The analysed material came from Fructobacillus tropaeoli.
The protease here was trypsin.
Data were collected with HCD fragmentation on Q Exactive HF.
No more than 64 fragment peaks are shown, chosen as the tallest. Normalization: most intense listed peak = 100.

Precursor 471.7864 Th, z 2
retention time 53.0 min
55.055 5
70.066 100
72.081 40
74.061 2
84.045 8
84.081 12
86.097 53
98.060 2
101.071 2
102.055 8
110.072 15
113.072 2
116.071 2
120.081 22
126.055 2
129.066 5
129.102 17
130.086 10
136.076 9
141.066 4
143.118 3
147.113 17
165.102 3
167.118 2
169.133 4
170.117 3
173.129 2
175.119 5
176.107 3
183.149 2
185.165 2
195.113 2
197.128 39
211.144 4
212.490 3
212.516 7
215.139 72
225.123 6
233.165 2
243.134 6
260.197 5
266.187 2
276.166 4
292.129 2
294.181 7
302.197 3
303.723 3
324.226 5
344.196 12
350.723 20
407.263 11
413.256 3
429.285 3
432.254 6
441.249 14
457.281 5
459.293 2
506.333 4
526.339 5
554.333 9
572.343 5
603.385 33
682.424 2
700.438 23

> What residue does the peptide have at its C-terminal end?
That is lysine (K).

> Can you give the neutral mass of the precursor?
941.558 Da, which is the difference m/z − 1.00728 multiplied by 2.

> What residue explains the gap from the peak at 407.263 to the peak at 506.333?
The residue matching the gap of 99.070 is valine (V), residue mass 99.068.

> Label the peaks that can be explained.
- Imm-P, 70.066
- Imm-V, 72.081
- Imm-E-18, 84.045
- Imm-K-17, 84.081
- Imm-L/I, 86.097
- a1, 102.055
- Imm-F, 120.081
- y1-18, 129.102
- y1-17, 130.086
- y1, 147.113
- int PP-28, 167.118
- int PV-28, 169.133
- int LP-28, 183.149
- int PP, 195.113
- int PV, 197.128
- int LP, 211.144
- a2, 215.139
- b2-18, 225.123
- b2, 243.134
- y2, 260.197
- int PPV, 294.181
- y5^2+, 302.197
- int PVF, 344.196
- y6^2+, 350.723
- y3, 407.263
- int PPVF, 441.249
- int PVFL, 457.281
- y4, 506.333
- int PPVFL, 554.333
- y5, 603.385
- y6, 700.438

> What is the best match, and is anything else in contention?
ELPPVFLK - 99%

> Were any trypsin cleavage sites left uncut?
There are none.